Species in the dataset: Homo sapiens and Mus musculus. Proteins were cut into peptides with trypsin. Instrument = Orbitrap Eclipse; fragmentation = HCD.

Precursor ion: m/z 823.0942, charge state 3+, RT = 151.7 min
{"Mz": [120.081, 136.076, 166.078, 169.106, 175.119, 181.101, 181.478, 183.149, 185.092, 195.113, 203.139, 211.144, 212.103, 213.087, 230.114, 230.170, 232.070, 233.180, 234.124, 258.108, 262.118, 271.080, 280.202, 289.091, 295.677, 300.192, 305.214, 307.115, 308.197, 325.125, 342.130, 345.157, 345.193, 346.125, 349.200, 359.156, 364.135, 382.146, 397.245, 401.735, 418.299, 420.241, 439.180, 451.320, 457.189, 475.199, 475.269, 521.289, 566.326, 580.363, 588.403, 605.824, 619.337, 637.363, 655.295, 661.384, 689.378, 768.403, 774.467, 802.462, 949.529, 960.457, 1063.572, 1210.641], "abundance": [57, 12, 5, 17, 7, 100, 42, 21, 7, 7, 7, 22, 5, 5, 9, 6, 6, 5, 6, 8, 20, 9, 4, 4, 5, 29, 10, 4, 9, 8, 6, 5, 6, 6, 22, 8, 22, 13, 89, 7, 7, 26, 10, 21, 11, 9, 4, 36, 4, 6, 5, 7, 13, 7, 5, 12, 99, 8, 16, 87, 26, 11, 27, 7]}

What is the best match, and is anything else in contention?
[TMTpro]-DTPALFNFTTQELSSNPPLA (99%)

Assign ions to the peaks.
y2 203.139 | y3 300.192 | y4 397.245 | b1 420.241 | b2 521.289 | b4 689.378 | b5 802.462 | b6 949.529 | b7 1063.572 | b8 1210.641 | a4 661.384 | a5 774.467 | internal-PL-CO 183.149 | internal-PP 195.113 | internal-PL 211.144 | internal-NP 212.103 | internal-TQ 230.114 | internal-FN-CO 234.124 | internal-QE 258.108 | internal-FN 262.118 | internal-PPL 308.197 | internal-TQE 359.156 | imm. F 120.081 | whole tag 305.214